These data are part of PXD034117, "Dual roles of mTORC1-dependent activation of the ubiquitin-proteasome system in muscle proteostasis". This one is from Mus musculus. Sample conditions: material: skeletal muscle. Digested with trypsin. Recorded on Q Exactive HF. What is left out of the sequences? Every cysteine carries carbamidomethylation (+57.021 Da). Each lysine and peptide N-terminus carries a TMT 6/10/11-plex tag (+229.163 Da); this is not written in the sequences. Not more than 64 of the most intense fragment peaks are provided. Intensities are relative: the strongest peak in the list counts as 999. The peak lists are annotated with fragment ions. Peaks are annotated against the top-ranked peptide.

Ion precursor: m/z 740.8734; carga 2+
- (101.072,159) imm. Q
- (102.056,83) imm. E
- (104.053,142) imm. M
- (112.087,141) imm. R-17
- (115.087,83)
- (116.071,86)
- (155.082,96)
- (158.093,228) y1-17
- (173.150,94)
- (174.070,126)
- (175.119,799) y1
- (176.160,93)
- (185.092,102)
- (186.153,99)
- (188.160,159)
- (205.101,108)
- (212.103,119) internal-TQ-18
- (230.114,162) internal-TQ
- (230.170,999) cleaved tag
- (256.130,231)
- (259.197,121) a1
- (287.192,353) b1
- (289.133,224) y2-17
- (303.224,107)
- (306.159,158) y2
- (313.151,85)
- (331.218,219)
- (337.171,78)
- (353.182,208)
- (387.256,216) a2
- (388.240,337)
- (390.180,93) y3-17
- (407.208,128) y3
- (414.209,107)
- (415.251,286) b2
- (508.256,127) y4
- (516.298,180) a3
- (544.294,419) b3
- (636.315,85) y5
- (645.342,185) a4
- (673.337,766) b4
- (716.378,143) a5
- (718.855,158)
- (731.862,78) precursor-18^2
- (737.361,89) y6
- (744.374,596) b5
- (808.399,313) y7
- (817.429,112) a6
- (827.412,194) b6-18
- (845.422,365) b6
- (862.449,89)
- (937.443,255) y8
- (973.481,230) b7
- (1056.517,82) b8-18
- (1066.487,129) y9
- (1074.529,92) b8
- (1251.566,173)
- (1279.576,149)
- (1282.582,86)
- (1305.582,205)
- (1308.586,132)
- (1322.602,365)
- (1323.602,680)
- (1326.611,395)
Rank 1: GQEEATQTTMR (90%)
Monoisotopic mass: 1479.7190 Da
Intensity explained: 65%
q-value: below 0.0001
Taxon: Mus musculus
Precursor neutral mass: 1479.732 Da